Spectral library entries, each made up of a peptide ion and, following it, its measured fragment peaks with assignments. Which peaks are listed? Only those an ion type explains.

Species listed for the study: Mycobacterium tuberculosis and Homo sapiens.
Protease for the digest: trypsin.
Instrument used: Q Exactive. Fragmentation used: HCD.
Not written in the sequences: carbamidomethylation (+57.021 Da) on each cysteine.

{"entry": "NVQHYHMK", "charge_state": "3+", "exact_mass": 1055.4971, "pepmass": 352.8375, "mz": [101.071,104.053,110.071,129.102,130.086,136.075,147.112,186.123,260.141,278.152,358.170,413.688,415.211,432.167,578.272,715.330], "I": [17,26,74,100,40,15,52,33,6,24,16,30,16,7,14,6], "ion": ["imm. Q","imm. M","imm. H","y1-H2O+","y1-NH3+","imm. Y","y1+","a2+","y2-H2O+","y2+","y5++","y6-NH3++","y3+","int(YHM)","y4+","y5+"]}
Probability: 0.99

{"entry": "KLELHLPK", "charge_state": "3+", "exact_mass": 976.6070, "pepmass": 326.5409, "mz": [110.071,129.102,130.086,147.112,179.128,226.153,244.164,302.675,320.866,354.200,357.248,362.180,364.233,380.191,467.288,493.274,604.344,607.389,736.432], "I": [100,88,56,97,7,10,43,12,9,14,44,10,16,17,9,16,9,9,7], "ion": ["imm. H","y1-H2O+","y1-NH3+","y1+","y3++","y2-H2O+","y2+","b5-NH3++","prec-NH3+++","b3-NH3+","y3+","int(ELH-H2O)","int(LHL)","int(ELH)","b4-NH3+","int(LELH)","b5-NH3+","y5+","y6+"]}
Probability: 0.99

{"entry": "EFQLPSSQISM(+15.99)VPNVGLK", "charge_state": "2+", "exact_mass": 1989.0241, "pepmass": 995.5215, "mz": [101.071,120.081,129.102,130.086,147.113,157.097,185.092,197.128,212.103,214.155,216.098,242.149,249.123,259.107,276.134,277.116,311.171,317.218,368.192,377.181,387.166,400.182,405.176,416.287,481.280,500.250,513.265,518.261,600.299,610.358,627.382,704.892,726.450,736.892,793.436,873.484,896.519,960.517,1009.602,1073.601,1201.654,1288.684,1375.725,1408.780,1472.777], "I": [71,11,5,5,10,4,6,7,7,12,5,9,17,40,19,11,7,23,5,5,78,22,76,10,6,6,17,11,4,4,100,6,13,18,5,6,14,28,7,12,5,4,5,29,43], "ion": ["imm. Q","imm. F","y1-H2O+","y1-NH3+","y1+","int(VG)","int(PS)","int(VP)","int(PN)","int(QL-CO)","int(SQ)","int(QL)","a2+","b2-H2O+","int(FQ)","b2+","int(VPN)","y3+","int(PNVG)","a3+","b3-H2O+","int(PSSQ)","b3+","y4+","int(PNVGL)","b4-H2O+","int(PSSQI)","b4+","int(PSSQIS)","y6-NH3+","y6+","y14-CH4SO++","y7+","y14++","y15++","y8+","y9-CH4SO+","y9+","y10-CH4SO+","y10+","y11+","y12+","y13+","y14-CH4SO+","y14+"]}
Probability: 0.99